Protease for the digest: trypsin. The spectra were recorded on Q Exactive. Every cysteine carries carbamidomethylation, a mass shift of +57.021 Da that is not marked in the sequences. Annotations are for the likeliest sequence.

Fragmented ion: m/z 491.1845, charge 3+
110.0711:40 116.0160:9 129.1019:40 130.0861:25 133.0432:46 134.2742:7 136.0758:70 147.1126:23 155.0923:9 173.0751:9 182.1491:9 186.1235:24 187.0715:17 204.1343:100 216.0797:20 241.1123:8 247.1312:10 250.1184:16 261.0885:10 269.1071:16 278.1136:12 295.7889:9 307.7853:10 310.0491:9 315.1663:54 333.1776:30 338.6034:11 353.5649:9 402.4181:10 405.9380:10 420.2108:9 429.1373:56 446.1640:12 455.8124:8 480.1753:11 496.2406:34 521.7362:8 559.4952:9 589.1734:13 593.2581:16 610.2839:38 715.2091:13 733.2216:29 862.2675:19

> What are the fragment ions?
147.1126,y1 +K
204.1343,y2 +G
333.1776,y3 +E
496.2406,y4 +Y
610.2839,y5 +N
429.1373,b3 +CMH
589.1734,b4 +C
338.6034,b5++ +S
733.2216,b6 +G
862.2675,b7 +E
129.1019,y1-H2O
130.0861,y1-NH3
186.1235,y2-H2O
315.1663,y3-H2O
593.2581,y5-NH3
715.2091,b6-H2O
133.0432,a1
187.0715,internal GE
241.1123,internal MH-CO
250.1184,internal NY-CO
269.1071,internal MH
278.1136,internal NY
110.0711,H immonium
136.0758,Y immonium

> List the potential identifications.
CMHCSGENYEGK (prob. 99%)

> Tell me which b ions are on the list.
b3, b4, b5, b6 and b7.

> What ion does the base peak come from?
That peak, m/z 204.1343, is y2: the last 2 residues (GK), charge 1+.